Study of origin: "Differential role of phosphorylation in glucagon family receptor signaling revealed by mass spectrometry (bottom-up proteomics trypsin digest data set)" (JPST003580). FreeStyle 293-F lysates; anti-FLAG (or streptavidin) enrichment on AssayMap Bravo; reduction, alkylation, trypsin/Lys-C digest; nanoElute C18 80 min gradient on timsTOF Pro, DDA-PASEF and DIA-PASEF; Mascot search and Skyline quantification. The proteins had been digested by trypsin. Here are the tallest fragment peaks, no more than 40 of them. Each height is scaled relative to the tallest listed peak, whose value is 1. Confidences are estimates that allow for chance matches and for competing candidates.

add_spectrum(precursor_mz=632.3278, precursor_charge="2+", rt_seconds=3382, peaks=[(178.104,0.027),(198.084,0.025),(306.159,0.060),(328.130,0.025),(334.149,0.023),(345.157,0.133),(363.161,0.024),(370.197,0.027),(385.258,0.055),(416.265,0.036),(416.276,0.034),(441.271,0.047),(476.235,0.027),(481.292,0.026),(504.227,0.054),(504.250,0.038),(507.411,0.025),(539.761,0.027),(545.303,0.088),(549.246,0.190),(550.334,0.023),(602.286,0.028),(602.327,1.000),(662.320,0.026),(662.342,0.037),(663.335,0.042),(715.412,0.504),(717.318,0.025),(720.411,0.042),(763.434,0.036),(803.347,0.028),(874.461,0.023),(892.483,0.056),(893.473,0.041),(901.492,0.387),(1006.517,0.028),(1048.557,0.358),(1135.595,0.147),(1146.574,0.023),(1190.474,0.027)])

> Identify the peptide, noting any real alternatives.
(cam)-ASFWLGELQR, probability 85%

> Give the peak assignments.
y(5) 602.33 | y(6) 715.41 | y(7) 901.49 | y(8) 1048.56 | b(4) 549.25 | y(9) 1135.60 | b(3)-H2O 345.16 | y(4) 545.30 | y(3) 416.27 | b(5) 662.32 | b(2)-H2O 198.08 | b(3) 363.16

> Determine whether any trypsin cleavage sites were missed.
The peptide contains none.

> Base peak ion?
At m/z 602.327: y(5), corresponding to the last 5 residues (GELQR), charge 1+.